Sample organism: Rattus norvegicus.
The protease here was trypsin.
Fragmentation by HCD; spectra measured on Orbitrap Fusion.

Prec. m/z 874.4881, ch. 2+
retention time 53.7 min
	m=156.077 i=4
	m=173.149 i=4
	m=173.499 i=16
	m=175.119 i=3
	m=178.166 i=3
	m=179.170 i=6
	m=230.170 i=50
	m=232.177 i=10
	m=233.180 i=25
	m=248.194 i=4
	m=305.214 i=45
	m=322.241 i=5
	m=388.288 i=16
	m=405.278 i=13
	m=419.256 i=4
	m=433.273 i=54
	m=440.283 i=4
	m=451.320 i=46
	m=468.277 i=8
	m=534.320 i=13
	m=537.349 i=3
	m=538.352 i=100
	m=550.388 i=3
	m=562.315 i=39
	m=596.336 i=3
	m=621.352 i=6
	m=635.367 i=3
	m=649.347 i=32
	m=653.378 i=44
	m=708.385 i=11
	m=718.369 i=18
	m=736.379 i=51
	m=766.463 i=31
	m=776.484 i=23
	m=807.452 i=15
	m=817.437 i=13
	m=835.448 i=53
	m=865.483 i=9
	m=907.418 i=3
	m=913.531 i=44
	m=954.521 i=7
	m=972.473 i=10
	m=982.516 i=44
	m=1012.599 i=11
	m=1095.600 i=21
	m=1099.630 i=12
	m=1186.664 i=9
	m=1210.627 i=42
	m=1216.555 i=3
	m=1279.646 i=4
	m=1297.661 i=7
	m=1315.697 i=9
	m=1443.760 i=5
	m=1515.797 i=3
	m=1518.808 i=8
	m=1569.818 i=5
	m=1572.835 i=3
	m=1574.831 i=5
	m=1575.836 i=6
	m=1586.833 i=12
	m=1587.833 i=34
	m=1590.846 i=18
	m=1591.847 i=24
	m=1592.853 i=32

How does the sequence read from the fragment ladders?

For the precursor at m/z 874.4881 in charge state 2+, the neutral mass is 1746.962 Da.

y ladder as read from the C-terminus, with water plus a proton (19.018) as the base:
y1 451.320: +432.302 = K(+304.21)
y2 538.352: +87.032 = S
y3 653.378: +115.026 = D
y4 766.463: +113.085 = L/I
y5 913.531: +147.068 = F
y6 1012.599: +99.068 = V
y7 1099.630: +87.031 = S
y8 1186.664: +87.034 = S
y9 1315.697: +129.033 = E
Remaining mass between the last y ion and MH+: 432.27 = Q with the terminal +304.21

b series, reading in from the N-terminus, initial value a proton (1.007):
b1 433.273: +432.266 = Q with the terminal +304.21
b2 562.315: +129.042 = E
b3 649.347: +87.032 = S
b4 736.379: +87.032 = S
b5 835.448: +99.069 = V
b6 982.516: +147.068 = F
b7 1095.600: +113.084 = L/I
b8 1210.627: +115.027 = D
b9 1297.661: +87.034 = S
From the last b ion to the whole peptide (MH+, less water): 432.30 = K(+304.21)

Peptide matched to the spectrum: (tmtpro)-QESSVFLDSK(tmtpro), computed mass 1746.965 Da. The mass differences alone cannot distinguish L from I.

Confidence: 0.99
Annotated peaks: 305.214 is intact tag | 405.278 is a1 | 433.273 is b1 | 451.320 is y1 | 534.320 is a2 | 538.352 is y2 | 562.315 is b2 | 621.352 is a3 | 635.367 is y3-H2O | 649.347 is b3 | 653.378 is y3 | 708.385 is a4 | 718.369 is b4-H2O | 736.379 is b4 | 766.463 is y4 | 807.452 is a5 | 817.437 is b5-H2O | 835.448 is b5 | 865.483 is precursor-H2O^2+ | 913.531 is y5 | 954.521 is a6 | 982.516 is b6 | 1012.599 is y6 | 1095.600 is b7 | 1099.630 is y7 | 1186.664 is y8 | 1210.627 is b8 | 1279.646 is b9-H2O | 1297.661 is b9 | 1315.697 is y9